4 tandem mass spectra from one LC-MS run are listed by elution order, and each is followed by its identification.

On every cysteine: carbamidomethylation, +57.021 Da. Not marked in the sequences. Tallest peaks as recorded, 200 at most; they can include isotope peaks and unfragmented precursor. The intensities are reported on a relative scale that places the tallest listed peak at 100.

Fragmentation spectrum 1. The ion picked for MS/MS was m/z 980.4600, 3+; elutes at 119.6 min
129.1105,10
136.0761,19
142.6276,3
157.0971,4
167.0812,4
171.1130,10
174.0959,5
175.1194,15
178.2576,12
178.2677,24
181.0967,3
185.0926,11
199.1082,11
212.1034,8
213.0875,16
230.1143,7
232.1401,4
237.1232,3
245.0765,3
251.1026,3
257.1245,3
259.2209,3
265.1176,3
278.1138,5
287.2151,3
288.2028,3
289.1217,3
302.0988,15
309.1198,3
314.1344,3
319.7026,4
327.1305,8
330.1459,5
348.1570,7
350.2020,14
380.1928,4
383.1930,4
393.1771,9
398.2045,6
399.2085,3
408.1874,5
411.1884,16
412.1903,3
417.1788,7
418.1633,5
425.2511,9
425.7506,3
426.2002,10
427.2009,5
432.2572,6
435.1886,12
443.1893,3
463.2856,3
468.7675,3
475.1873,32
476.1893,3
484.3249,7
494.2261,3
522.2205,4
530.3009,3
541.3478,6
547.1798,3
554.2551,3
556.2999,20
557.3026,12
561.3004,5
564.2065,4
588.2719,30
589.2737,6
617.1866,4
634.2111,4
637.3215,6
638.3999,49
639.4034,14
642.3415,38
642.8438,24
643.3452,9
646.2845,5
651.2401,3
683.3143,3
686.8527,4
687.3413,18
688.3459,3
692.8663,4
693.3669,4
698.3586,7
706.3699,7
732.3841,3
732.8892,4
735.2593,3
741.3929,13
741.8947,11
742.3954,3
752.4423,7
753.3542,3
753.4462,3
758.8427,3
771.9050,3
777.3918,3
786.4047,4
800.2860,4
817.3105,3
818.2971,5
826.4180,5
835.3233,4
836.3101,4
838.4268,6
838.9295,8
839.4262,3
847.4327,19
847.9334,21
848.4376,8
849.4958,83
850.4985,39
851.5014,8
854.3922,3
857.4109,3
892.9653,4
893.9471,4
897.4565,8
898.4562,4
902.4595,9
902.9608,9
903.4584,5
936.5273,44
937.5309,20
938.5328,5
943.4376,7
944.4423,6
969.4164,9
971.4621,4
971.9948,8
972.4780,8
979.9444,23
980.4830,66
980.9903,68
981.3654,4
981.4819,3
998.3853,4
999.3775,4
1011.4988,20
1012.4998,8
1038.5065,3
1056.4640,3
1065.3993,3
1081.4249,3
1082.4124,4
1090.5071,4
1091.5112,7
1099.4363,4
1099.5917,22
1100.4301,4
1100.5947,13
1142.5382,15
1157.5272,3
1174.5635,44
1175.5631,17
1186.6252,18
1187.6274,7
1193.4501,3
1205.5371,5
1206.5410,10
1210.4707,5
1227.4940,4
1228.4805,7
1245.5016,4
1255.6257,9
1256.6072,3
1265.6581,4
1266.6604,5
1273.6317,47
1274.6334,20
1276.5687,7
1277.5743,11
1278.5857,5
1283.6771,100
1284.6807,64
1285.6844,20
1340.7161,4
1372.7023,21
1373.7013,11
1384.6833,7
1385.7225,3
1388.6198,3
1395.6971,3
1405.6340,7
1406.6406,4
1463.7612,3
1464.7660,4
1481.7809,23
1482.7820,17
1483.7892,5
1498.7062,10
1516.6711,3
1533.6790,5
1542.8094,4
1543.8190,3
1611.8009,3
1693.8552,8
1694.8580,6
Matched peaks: 175.1194 is y1+, 288.2028 is y2+, 484.3249 is y4+, 541.3478 is y5+, 638.3999 is y6+, 319.7026 is y6++, 752.4423 is y7+, 849.4958 is y8+, 425.2511 is y8++, 936.5273 is y9+, 468.7675 is y9++, 1099.5917 is y10+, 1186.6252 is y11+, 1283.6771 is y12+, 642.3415 is y12++, 692.8663 is y13++, 1481.7809 is y14+, 741.3929 is y14++, 1693.8552 is y16+, 847.4327 is y16++, 564.2065 is b5+, 651.2401 is b6+, 1245.5016 is b11+, 1265.6581 is y12-H2O+, 1266.6604 is y12-NH3+, 1463.7612 is y14-H2O+, 732.3841 is y14-H2O++, 838.4268 is y16-H2O++, 902.4595 is y17-H2O++, 547.1798 is b5-NH3+, 634.2111 is b6-NH3+, 735.2593 is b7-NH3+, 835.3233 is b8-H2O+, 836.3101 is b8-NH3+, 998.3853 is b9-H2O+, 999.3775 is b9-NH3+, 1099.4363 is b10-H2O+, 1227.4940 is b11-H2O+, 1228.4805 is b11-NH3+, 157.0971 is internal-PS-CO, 167.0812 is internal-PS-H2O, 171.1130 is internal-PT-CO, 181.0967 is internal-PT-H2O, 185.0926 is internal-PS, 199.1082 is internal-PT, 212.1034 is internal-PN, 213.0875 is internal-PD, 230.1143 is internal-TQ, 237.1232 is internal-TY-CO, 251.1026 is internal-SY, 265.1176 is internal-TY, 278.1138 is internal-YN, 314.1344 is internal-DPT, 330.1459 is internal-PSY-H2O, 348.1570 is internal-PSY, 383.1930 is internal-PTPS, 393.1771 is internal-YTQ, 411.1884 is internal-PDPT, 435.1886 is internal-PSYS, 494.2261 is internal-TYTQ, 646.2845 is internal-PSYSPN, 136.0761 is imm(Y), 412.1903 is internal-PDPT 13C, 425.7506 is y8++ 13C, 639.4034 is y6+ 13C, 642.8438 is y12++ 13C, 643.3452 is y12++ 13C2, 693.3669 is y13++ 13C, 732.8892 is y14-H2O++ 13C, 741.8947 is y14++ 13C, 742.3954 is y14++ 13C2, 753.4462 is y7+ 13C, 838.9295 is y16-H2O++ 13C, 839.4262 is y16-H2O++ 13C2, 847.9334 is y16++ 13C, 848.4376 is y16++ 13C2, 850.4985 is y8+ 13C, 851.5014 is y8+ 13C2, 902.9608 is y17-H2O++ 13C, 903.4584 is y17-H2O++ 13C2, 937.5309 is y9+ 13C, 938.5328 is y9+ 13C2, 1100.4301 is b10-H2O+ 13C, 1100.5947 is y10+ 13C, 1187.6274 is y11+ 13C, 1284.6807 is y12+ 13C, 1285.6844 is y12+ 13C2, 1464.7660 is y14-H2O+ 13C, 1482.7820 is y14+ 13C, 1483.7892 is y14+ 13C2, 1694.8580 is y16+ 13C
Putative peptide: GDYNNSTTYTQPDPTPSYSPNPGPVIR via the M+1 peak
Posterior probability: 0.99
Taxon: Rhizobium etli
Order not fixed by the main ion series: G1-N5, T7-Q11, P12-D13, P24-V25

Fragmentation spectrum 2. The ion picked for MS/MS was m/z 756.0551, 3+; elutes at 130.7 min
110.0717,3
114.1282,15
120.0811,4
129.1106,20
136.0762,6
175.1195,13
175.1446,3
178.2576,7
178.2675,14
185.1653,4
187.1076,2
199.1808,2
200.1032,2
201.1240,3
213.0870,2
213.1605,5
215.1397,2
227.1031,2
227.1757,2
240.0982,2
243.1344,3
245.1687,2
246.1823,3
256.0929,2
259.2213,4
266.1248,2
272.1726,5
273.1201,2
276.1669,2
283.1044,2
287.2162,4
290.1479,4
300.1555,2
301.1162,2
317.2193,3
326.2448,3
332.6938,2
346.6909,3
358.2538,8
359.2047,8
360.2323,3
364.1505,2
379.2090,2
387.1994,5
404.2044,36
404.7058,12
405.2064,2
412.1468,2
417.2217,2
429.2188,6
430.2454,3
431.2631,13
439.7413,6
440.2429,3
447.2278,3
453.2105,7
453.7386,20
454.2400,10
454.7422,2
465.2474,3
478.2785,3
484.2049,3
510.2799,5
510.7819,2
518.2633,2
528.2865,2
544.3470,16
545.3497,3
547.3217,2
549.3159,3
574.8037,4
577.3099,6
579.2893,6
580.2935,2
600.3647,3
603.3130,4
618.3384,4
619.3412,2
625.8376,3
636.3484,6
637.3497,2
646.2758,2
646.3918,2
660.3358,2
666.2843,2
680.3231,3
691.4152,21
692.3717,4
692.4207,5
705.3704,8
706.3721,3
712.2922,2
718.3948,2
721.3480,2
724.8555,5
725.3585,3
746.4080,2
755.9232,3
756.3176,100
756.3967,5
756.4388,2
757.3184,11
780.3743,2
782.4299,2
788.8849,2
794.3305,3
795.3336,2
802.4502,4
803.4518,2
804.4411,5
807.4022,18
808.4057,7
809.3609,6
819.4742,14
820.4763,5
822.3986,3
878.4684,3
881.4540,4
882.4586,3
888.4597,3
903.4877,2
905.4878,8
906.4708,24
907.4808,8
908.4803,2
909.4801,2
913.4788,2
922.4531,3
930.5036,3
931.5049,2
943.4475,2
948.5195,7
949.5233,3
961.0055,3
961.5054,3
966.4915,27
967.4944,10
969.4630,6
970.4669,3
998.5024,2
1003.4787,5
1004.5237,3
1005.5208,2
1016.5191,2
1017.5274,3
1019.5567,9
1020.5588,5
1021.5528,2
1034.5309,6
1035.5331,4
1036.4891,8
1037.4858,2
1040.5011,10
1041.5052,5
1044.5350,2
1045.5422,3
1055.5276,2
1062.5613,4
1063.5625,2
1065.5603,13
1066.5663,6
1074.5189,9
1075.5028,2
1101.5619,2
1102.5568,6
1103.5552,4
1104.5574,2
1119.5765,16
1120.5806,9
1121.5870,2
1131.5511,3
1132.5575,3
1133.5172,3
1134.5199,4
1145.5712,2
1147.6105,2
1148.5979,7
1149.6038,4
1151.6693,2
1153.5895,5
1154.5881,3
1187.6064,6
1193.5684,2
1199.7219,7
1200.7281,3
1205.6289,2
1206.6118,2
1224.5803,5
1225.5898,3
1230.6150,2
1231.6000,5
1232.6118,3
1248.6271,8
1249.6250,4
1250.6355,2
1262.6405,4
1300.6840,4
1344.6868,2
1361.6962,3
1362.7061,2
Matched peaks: 175.1195 is y1+, 272.1726 is y2+, 359.2047 is y3+, 430.2454 is y4+, 577.3099 is y5+, 705.3704 is y6+, 804.4411 is y7+, 905.4878 is y8+, 1034.5309 is y9+, 1147.6105 is y10+, 1262.6405 is y11+, 266.1248 is b2+, 379.2090 is b3+, 478.2785 is b4+, 549.3159 is b5+, 636.3484 is b6+, 1004.5237 is b10+, 888.4597 is y8-NH3+, 1016.5191 is y9-H2O+, 1344.6868 is y12-NH3+, 807.4022 is y15-NH3++, 618.3384 is b6-H2O+, 110.0717 is imm(H), 120.0811 is imm(F), 619.3412 is b6-H2O+ 13C, 637.3497 is b6+ 13C, 706.3721 is y6+ 13C, 1005.5208 is b10+ 13C, 1035.5331 is y9+ 13C
Putative peptide: HQIVASPN[Deamidated]GVDLETVQFASPR
Posterior probability: 0.90
Error: +2.0 ppm
Taxon: Rhizobium etli
Order not fixed by the main ion series: H1-Q2, P7-V10

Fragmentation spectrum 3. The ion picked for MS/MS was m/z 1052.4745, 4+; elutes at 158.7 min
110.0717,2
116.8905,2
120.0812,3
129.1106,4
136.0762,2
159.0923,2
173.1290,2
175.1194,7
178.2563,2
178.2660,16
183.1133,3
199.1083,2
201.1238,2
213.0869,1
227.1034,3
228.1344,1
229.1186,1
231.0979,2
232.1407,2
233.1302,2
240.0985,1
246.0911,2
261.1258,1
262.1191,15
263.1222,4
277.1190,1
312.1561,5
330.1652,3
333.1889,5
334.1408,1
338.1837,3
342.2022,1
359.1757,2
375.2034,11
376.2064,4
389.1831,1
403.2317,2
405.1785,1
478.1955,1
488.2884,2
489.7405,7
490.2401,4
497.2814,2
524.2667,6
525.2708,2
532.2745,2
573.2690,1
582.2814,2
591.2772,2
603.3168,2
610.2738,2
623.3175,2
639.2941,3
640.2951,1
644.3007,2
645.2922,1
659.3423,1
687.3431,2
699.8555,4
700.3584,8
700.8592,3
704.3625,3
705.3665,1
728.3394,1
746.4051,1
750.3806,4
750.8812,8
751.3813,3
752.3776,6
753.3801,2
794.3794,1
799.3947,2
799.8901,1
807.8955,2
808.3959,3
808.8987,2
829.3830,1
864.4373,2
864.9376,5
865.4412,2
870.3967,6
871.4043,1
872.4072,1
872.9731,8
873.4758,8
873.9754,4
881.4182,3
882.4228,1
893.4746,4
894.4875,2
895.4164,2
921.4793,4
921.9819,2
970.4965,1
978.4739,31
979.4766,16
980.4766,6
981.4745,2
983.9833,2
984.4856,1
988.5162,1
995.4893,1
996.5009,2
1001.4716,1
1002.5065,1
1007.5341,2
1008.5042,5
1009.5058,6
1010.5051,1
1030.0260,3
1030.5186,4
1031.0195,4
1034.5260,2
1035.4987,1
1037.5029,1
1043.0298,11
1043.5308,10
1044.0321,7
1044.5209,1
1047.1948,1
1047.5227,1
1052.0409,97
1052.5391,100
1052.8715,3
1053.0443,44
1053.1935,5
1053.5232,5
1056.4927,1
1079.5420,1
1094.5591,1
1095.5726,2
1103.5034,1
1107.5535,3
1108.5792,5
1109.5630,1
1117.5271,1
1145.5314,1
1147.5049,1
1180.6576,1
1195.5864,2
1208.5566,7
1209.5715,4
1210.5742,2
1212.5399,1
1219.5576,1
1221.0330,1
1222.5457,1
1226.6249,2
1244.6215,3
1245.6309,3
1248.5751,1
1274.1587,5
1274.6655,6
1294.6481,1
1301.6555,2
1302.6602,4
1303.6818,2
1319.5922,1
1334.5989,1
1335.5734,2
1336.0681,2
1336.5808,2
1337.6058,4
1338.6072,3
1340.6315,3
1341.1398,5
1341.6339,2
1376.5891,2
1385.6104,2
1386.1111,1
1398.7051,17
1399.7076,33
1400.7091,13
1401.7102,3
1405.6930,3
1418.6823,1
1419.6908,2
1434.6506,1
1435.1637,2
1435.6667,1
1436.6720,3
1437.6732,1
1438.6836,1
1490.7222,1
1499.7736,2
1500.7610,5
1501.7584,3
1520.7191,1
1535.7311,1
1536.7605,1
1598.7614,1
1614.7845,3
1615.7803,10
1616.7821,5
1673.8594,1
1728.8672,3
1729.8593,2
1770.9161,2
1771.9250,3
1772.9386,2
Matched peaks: 175.1194 is y1+, 524.2667 is y4+, 639.2941 is y5+, 752.3776 is y6+, 881.4182 is y7+, 978.4739 is y8+, 489.7405 is y8++, 1208.5566 is y10+, 1337.6058 is y11+, 1436.6720 is y12+, 1535.7311 is y13+, 1340.6315 is y23++, 201.1238 is b2+, 330.1652 is b3+, 1335.5734 is b23++, 1434.6506 is b25++, 1319.5922 is y11-H2O+, 183.1133 is b2-H2O+, 312.1561 is b3-H2O+, 645.2922 is b6-H2O+, 1376.5891 is b24-NH3++, 173.1290 is a2+, 334.1408 is internal-EFG, 110.0717 is imm(H), 120.0812 is imm(F), 136.0762 is imm(Y), 159.0923 is imm(W), 490.2401 is y8++ 13C, 525.2708 is y4+ 13C, 640.2951 is y5+ 13C, 753.3801 is y6+ 13C, 882.4228 is y7+ 13C, 979.4766 is y8+ 13C, 980.4766 is y8+ 13C2, 981.4745 is y8+ 13C3, 1336.0681 is b23++ 13C, 1336.5808 is b23++ 13C2, 1338.6072 is y11+ 13C, 1341.1398 is y23++ 13C, 1341.6339 is y23++ 13C2, 1435.1637 is b25++ 13C, 1435.6667 is b25++ 13C2, 1437.6732 is y12+ 13C, 1438.6836 is y12+ 13C2
Putative peptide: VTEFGEWCAEQGMPLSYHHHMAAVVETEPELDAFMR via the M+2 peak
Posterior probability: 0.90
Taxon: Rhizobium etli
Order not fixed by the main ion series: V1-T2, F4-M13, P14-A23, T27-E28, A33-M35

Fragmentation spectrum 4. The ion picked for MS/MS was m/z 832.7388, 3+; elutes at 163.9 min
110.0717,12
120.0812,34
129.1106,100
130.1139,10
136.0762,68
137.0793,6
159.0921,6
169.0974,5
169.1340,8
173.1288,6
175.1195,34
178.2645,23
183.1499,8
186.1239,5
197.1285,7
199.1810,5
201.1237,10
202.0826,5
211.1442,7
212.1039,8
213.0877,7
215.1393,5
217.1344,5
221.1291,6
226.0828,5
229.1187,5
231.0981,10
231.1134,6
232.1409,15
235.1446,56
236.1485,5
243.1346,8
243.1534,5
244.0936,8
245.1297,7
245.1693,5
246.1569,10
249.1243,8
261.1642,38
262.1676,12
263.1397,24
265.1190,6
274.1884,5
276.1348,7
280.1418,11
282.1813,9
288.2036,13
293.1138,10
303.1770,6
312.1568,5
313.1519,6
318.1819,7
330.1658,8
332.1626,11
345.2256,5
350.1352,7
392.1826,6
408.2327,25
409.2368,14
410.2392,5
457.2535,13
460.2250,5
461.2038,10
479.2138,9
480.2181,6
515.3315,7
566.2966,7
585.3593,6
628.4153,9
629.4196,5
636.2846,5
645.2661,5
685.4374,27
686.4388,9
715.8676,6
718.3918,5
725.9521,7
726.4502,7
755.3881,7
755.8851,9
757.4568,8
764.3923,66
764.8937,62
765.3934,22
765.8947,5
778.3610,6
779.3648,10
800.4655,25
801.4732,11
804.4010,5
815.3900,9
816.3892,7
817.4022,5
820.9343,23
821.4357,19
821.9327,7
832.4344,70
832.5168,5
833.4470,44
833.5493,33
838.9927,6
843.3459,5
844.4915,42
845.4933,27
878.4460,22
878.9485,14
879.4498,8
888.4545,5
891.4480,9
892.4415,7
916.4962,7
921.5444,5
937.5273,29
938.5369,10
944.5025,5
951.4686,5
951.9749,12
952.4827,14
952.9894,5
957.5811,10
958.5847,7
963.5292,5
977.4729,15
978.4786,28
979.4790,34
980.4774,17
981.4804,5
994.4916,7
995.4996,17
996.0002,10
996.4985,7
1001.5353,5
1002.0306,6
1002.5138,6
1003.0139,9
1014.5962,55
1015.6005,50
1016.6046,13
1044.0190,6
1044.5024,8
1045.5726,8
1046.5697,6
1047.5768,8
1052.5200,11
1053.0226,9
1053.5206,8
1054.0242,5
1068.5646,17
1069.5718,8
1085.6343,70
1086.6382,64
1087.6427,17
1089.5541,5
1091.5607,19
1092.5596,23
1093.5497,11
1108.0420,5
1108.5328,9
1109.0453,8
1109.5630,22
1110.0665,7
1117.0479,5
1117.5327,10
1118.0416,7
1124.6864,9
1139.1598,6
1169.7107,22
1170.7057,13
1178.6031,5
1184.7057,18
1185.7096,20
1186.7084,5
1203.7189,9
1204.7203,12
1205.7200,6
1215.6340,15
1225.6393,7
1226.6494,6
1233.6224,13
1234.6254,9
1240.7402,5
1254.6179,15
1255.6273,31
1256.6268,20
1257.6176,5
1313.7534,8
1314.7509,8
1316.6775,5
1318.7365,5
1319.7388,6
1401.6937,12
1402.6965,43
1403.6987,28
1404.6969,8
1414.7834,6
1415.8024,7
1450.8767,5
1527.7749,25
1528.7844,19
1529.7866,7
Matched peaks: 175.1195 is y1+, 274.1884 is y2+, 628.4153 is y6+, 685.4374 is y7+, 800.4655 is y8+, 937.5273 is y9+, 1068.5646 is y10+, 1215.6340 is y11+, 1316.6775 is y12+, 715.8676 is y13++, 1527.7749 is y14+, 764.3923 is y14++, 820.9343 is y15++, 878.4460 is y16++, 951.9749 is y17++, 995.4996 is y18++, 1052.5200 is y19++, 1117.0479 is y20++, 263.1397 is b2+, 392.1826 is b3+, 755.3881 is y14-H2O++, 755.8851 is y14-NH3++, 1108.0420 is y20-H2O++, 1108.5328 is y20-NH3++, 245.1297 is b2-H2O+, 235.1446 is a2+, 244.0936 is internal-DGA, 313.1519 is internal-PNT, 350.1352 is internal-SFD, 110.0717 is imm(H), 120.0812 is imm(F), 136.0762 is imm(Y), 137.0793 is imm(Y) 13C, 236.1485 is a2+ 13C, 629.4196 is y6+ 13C, 686.4388 is y7+ 13C, 764.8937 is y14++ 13C, 765.3934 is y14++ 13C2, 765.8947 is y14++ 13C3, 801.4732 is y8+ 13C, 821.4357 is y15++ 13C, 821.9327 is y15++ 13C2, 878.9485 is y16++ 13C, 879.4498 is y16++ 13C2, 938.5369 is y9+ 13C, 952.4827 is y17++ 13C, 952.9894 is y17++ 13C2, 996.0002 is y18++ 13C, 996.4985 is y18++ 13C2, 1053.0226 is y19++ 13C, 1053.5206 is y19++ 13C2, 1054.0242 is y19++ 13C3, 1069.5718 is y10+ 13C, 1528.7844 is y14+ 13C, 1529.7866 is y14+ 13C2
Putative peptide: VYENSFDLPNTFMHDGAAVLVR via the M+1 peak
Posterior probability: 0.95
Taxon: Rhizobium etli
Order not fixed by the main ion series: V1-Y2, A17-L20

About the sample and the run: In terms of species, the sample is from Rhizobium etli CFN 42. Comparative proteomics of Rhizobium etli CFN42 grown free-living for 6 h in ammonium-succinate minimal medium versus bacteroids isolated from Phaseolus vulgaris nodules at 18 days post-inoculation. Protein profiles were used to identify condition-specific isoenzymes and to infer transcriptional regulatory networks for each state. Sample conditions: strain: CFN42; material: free-living cells; setting: free-living culture; time: 6 h growth; medium: minimal medium with ammonium chloride and succinate. Digested with trypsin. How were the spectra acquired? On LTQ, using HCD.